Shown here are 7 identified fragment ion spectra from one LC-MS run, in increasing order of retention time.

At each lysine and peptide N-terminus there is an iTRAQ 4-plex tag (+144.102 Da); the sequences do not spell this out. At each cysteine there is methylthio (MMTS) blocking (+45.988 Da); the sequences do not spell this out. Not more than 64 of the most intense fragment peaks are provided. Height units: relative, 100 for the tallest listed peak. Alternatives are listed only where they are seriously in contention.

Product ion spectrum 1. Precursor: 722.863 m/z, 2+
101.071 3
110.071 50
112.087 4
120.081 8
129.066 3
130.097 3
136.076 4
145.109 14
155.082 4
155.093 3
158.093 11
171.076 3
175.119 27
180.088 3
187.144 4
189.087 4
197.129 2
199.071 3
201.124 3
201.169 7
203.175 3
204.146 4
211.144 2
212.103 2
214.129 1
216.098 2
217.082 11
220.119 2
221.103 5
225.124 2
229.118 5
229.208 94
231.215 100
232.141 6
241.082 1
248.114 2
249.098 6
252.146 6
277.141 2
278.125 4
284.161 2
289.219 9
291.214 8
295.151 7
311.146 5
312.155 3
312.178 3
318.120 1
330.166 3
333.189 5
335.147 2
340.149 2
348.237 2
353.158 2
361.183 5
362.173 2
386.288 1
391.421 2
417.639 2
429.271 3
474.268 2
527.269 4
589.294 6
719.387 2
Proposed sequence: SELDTIDSQHR (confidence 99%)
Explained peaks:
* 101.071 = imm(Q)
* 110.071 = imm(H)
* 112.087 = imm(R-NH3)
* 145.109 = tag ion
* 158.093 = y1-NH3
* 175.119 = y1
* 204.146 = a1
* 232.141 = b1
* 295.151 = y2-NH3
* 312.155 = int LDT-H2O
* 312.178 = y2
* 330.166 = int LDT
* 333.189 = a2
* 335.147 = int SQH-H2O
* 353.158 = int SQH
* 361.183 = b2
* 474.268 = b3
* 527.269 = y4
* 589.294 = b4

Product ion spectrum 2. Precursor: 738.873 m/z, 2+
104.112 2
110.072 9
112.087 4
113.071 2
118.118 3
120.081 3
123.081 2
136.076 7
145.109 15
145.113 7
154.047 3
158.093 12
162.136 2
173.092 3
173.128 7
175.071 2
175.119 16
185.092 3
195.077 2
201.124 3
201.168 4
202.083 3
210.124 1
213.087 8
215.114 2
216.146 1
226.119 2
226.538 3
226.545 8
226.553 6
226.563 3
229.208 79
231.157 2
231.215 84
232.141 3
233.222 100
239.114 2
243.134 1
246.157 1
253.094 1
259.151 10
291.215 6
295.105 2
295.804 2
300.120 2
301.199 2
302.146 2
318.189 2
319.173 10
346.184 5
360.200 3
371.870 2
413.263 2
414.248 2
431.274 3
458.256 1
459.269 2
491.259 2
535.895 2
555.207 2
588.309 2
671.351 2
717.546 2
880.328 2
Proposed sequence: NSLETVGTPDSGR (confidence 90%)
Explained peaks:
* 112.087 = imm(R-NH3)
* 145.109 = tag ion
* 158.093 = y1-NH3
* 175.119 = y1
* 215.114 = y2-NH3
* 231.157 = a1
* 232.141 = y2
* 259.151 = b1
* 302.146 = y3-NH3
* 318.189 = a2
* 319.173 = y3
* 346.184 = b2
* 431.274 = a3
* 459.269 = b3
* 588.309 = b4
* 671.351 = b5-H2O

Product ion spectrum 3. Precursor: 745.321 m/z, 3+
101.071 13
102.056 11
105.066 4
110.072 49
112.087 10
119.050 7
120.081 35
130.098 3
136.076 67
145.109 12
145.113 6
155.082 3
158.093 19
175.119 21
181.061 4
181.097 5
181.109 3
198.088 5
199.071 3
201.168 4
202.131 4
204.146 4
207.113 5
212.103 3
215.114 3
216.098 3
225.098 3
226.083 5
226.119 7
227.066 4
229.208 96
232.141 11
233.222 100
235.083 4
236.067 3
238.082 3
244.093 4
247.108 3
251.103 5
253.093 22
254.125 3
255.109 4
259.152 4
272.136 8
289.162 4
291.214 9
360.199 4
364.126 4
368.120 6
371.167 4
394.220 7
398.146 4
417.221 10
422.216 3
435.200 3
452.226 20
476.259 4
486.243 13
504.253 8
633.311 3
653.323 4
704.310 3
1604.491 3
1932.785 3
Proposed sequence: SQGSFEYQDTQDHDYGGR (confidence 90%)
Explained peaks:
* 101.071 = imm(Q)
* 102.056 = imm(E)
* 110.072 = imm(H)
* 112.087 = imm(R-NH3)
* 120.081 = imm(F)
* 136.076 = imm(Y)
* 145.109 = tag ion
* 158.093 = y1-NH3
* 175.119 = y1
* 204.146 = a1
* 215.114 = y2-NH3
* 232.141 = b1
* 272.136 = y3-NH3
* 289.162 = y3
* 360.199 = b2
* 368.120 = int DHD
* 417.221 = b3
* 435.200 = y4-NH3
* 452.226 = y4
* 476.259 = a4
* 486.243 = b4-H2O
* 504.253 = b4
* 633.311 = b5-H2O
* 704.310 = y6

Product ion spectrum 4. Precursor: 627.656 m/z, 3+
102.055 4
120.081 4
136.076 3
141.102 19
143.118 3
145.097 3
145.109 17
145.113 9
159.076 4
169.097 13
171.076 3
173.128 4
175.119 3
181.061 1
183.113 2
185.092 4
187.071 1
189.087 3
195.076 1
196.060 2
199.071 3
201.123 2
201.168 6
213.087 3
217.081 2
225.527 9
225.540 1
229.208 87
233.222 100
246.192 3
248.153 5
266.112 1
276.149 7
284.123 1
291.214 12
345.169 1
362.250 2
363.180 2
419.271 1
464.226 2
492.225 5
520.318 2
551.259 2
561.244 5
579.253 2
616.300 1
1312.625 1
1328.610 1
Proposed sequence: MSESLDTADPAVTGAK (confidence 90%)
Explained peaks:
* 102.055 = imm(E)
* 145.109 = tag ion
* 248.153 = a1
* 276.149 = b1
* 291.214 = y1
* 345.169 = b2-H2O
* 362.250 = y2
* 363.180 = b2
* 419.271 = y3
* 464.226 = a3
* 492.225 = b3
* 520.318 = y4
* 551.259 = a4
* 561.244 = b4-H2O
* 579.253 = b4

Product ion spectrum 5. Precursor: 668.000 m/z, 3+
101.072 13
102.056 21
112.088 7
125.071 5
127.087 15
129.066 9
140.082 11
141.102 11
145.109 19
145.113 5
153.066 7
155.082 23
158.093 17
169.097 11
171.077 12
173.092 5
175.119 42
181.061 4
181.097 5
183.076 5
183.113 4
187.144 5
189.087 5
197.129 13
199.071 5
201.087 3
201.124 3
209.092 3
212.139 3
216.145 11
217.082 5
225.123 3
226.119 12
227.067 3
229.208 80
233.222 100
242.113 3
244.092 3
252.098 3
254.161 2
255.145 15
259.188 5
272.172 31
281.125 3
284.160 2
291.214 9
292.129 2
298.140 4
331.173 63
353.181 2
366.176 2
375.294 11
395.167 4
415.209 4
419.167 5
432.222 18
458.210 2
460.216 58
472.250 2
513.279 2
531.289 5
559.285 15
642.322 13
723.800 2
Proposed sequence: ADEVTLSEAGSTAGPAEPR (confidence 90%)
Explained peaks:
* 102.056 = imm(E)
* 112.088 = imm(R-NH3)
* 145.109 = tag ion
* 158.093 = y1-NH3
* 175.119 = y1
* 216.145 = b1
* 226.119 = int AGP
* 254.161 = y2-H2O
* 255.145 = y2-NH3
* 272.172 = y2
* 298.140 = int PAE
* 331.173 = b2
* 432.222 = a3
* 460.216 = b3
* 472.250 = y4
* 531.289 = a4
* 559.285 = b4
* 642.322 = b5-H2O

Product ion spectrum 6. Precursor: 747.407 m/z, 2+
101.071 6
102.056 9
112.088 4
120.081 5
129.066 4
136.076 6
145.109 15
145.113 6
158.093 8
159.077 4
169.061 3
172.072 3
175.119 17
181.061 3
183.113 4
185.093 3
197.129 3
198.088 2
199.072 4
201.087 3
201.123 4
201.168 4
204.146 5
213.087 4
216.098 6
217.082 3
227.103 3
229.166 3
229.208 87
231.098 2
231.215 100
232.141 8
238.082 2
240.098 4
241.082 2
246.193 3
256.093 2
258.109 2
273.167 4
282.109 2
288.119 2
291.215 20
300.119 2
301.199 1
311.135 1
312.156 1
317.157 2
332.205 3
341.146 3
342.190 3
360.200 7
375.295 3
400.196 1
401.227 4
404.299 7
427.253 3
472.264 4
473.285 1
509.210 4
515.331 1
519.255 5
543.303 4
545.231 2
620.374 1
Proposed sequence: SQIGNTESELK (confidence 90%)
Explained peaks:
* 101.071 = imm(Q)
* 102.056 = imm(E)
* 145.109 = tag ion
* 204.146 = a1
* 232.141 = b1
* 291.215 = y1
* 332.205 = a2
* 342.190 = b2-H2O
* 360.200 = b2
* 404.299 = y2
* 473.285 = b3
* 515.331 = y3-H2O
* 620.374 = y4

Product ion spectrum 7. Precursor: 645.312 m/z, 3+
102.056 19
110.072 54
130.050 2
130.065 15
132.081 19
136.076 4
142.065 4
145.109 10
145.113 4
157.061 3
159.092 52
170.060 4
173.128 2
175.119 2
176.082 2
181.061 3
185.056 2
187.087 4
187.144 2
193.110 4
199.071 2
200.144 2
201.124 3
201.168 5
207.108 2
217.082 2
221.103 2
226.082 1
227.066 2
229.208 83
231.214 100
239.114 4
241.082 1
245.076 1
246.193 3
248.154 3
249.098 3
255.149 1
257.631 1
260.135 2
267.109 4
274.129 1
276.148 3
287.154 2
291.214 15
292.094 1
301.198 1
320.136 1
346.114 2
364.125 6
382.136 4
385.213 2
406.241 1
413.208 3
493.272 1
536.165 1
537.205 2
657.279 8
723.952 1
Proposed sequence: MHEDINEEWISDK (confidence 99%)
Explained peaks:
* 102.056 = imm(E)
* 110.072 = imm(H)
* 145.109 = tag ion
* 159.092 = imm(W)
* 207.108 = b2++
* 248.154 = a1
* 276.148 = b1
* 291.214 = y1
* 320.136 = b4-H2O++
* 364.125 = int HED-H2O
* 382.136 = int HED
* 385.213 = a2
* 406.241 = y2
* 413.208 = b2
* 493.272 = y3
* 657.279 = b4

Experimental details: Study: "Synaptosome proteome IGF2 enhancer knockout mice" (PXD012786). Species of origin: Mus musculus. Sample details: strain: 129S1 background; material: striatal synaptosomes; itraq channels: wild type and Igf2 enhancer knockout striatum pools. Protein cleavage by trypsin. The data come from Q Exactive.